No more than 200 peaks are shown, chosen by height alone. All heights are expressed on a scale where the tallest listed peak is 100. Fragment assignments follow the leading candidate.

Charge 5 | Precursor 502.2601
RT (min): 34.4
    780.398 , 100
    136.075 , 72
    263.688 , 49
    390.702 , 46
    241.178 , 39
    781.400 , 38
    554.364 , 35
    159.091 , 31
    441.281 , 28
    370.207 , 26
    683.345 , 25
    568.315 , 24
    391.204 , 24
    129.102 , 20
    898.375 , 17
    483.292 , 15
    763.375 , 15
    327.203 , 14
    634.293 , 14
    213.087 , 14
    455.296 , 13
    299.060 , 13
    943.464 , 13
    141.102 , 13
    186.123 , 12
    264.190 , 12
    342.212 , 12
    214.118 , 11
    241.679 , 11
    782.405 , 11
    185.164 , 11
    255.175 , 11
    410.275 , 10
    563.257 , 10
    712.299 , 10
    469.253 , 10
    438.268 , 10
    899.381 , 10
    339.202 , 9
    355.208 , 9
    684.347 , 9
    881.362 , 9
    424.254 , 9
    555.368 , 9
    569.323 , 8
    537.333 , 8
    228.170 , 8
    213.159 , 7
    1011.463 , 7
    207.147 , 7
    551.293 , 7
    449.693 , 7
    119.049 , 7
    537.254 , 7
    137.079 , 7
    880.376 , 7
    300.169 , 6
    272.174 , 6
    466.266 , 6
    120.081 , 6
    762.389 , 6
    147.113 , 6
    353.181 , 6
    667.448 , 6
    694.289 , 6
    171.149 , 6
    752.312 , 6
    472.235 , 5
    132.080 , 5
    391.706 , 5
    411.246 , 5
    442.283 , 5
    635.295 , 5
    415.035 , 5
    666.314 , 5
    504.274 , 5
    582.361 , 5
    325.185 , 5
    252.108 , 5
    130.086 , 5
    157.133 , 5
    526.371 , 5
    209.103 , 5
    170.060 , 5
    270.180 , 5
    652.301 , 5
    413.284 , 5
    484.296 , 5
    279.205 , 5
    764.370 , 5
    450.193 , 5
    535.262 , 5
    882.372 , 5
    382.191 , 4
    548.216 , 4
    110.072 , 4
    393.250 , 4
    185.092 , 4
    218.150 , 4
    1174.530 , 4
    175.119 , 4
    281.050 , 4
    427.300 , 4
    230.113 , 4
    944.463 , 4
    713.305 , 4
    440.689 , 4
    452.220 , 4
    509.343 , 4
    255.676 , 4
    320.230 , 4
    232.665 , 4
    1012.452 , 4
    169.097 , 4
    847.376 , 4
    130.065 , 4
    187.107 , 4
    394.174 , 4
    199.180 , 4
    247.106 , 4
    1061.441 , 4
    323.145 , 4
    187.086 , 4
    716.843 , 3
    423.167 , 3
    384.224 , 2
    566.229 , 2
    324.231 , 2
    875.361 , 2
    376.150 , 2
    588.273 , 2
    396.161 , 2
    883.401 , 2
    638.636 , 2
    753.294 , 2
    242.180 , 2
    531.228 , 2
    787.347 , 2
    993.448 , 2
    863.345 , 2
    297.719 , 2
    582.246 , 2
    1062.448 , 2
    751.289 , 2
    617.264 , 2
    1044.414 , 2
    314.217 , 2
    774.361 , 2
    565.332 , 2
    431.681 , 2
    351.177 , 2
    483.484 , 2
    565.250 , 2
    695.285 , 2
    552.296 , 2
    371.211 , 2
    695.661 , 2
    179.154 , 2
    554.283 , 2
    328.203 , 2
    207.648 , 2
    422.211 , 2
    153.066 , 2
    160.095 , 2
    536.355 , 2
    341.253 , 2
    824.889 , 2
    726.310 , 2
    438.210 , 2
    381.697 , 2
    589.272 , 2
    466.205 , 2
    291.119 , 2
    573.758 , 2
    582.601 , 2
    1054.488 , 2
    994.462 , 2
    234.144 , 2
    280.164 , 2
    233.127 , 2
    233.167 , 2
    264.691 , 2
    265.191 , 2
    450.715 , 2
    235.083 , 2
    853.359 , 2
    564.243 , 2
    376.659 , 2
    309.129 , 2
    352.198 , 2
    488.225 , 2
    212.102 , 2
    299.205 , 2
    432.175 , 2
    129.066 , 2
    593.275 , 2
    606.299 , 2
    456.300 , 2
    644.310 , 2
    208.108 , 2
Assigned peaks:
110.072 imm. H
129.102 y1-H2O
130.086 y1-NH3
136.075 imm. Y
137.079 imm. Y M+1
147.113 y1
159.091 imm. W
160.095 imm. W M+1
185.092 internal-PD-CO
185.164 internal-VI-CO
186.123 internal-NV-CO
209.103 internal-HA
212.102 internal-TQ-H2O
213.087 internal-PD
213.159 internal-VI
214.118 internal-NV
218.150 y2
228.170 b2
230.113 internal-TQ
252.108 internal-NH
272.174 internal-IW-CO
300.169 internal-IW
309.129 internal-GNH
314.217 a3
323.145 internal-NHA
325.185 b3-NH3
327.203 internal-NVI
328.203 internal-NVI M+1
342.212 b3
351.177 internal-VNH
355.208 y3
376.150 internal-YPD
381.697 y7-H2O 2+
382.191 y7-NH3 2+
390.702 y7 2+
391.204 y7 2+ M+1
391.706 y7 2+ M+2
396.161 internal-GNHS
413.284 a4
422.211 internal-VNHA
424.254 b4-NH3
441.281 b4
442.283 b4 M+1
452.220 y4-NH3
455.296 internal-KNVI
456.300 internal-KNVI M+1
466.205 internal-DVNH
469.253 y4
472.235 y8 2+
526.371 a5
536.355 b5-H2O
537.333 b5-NH3
551.293 y5-NH3
552.296 y5-NH3 M+1
554.364 b5
555.368 b5 M+1
563.257 internal-PDVNH
568.315 y5
569.323 y5 M+1
634.293 internal-PDVNHA
635.295 internal-PDVNHA M+1
666.314 y6-NH3
667.448 b6
683.345 y6
684.347 y6 M+1
762.389 y7-H2O
763.375 y7-NH3
780.398 y7
781.400 y7 M+1
782.405 y7 M+2
943.464 y8
944.463 y8 M+1
1054.488 y9-NH3
Peptide: VKNVIIWGNHSSTQYPDVNHAK
How sure: 99%
PTMs: none | Molecular formula: C112H171N33O33 | Mass error: -3.0 ppm | Bonds covered: 13 of 21 | Source protein: Malate dehydrogenase, cytoplasmic (MDH1, P40925) | Protein positions: 178-199 | Protein's organism: Homo sapiens | Observed mass: 2506.264 Da | Residues whose order the peaks leave open: V1-K2, W7-Q14

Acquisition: Sample origin: Homo sapiens. Fragmentation was done with HCD.